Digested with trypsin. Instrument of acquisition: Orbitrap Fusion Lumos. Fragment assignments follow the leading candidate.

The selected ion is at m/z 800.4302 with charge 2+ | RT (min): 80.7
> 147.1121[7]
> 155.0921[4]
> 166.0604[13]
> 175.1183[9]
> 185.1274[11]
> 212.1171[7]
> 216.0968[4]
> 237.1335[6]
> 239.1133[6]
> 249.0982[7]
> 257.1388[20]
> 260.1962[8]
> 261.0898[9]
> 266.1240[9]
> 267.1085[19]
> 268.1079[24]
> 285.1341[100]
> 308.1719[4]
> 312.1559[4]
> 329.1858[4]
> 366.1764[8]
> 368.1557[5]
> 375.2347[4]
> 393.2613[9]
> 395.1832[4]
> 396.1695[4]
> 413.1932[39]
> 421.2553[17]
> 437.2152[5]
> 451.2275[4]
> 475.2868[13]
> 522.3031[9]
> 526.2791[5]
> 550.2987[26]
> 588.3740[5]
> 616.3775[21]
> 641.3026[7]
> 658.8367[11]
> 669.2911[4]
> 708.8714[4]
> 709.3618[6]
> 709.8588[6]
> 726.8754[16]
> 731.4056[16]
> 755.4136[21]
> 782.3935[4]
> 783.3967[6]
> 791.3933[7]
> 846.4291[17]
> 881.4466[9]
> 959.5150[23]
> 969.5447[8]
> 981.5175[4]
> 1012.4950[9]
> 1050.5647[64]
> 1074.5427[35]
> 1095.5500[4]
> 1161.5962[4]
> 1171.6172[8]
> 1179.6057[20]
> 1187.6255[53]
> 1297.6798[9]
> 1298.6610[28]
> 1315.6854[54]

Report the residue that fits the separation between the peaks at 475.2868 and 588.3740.
For a gap of 113.0872, the match is leucine or isoleucine (L/I), with residue mass 113.0841.

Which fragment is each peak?
| m/z | ion |
|---|---|
| 147.1121 | y1 +K |
| 260.1962 | y2 +L |
| 475.2868 | y4 +SQ |
| 588.3740 | y5 +I |
| 1050.5647 | y9 |
| 1179.6057 | y10 +E |
| 658.8367 | y11++ +H |
| 185.1274 | b2 +IA |
| 421.2553 | b4 +VH |
| 550.2987 | b5 +E |
| 881.4466 | b8 +PSF |
| 1012.4950 | b9 +M |
| 1161.5962 | y10-H2O |
| 1298.6610 | y11-H2O |
| 393.2613 | a4 |
| 522.3031 | a5 |
| 308.1719 | internal-AVH |
| 366.1764 | internal-VHE |
| 437.2152 | internal-AVHE |

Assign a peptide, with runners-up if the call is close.
IAVHEPSFMISQLK
Confidence: 0.99
Alternative assignments: n/a

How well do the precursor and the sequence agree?
-2.0 ppm, based on a calculated m/z of 800.4318.

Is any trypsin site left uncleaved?
Missed sites: 0.

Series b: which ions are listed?
b2, b4, b5, b8 and b9.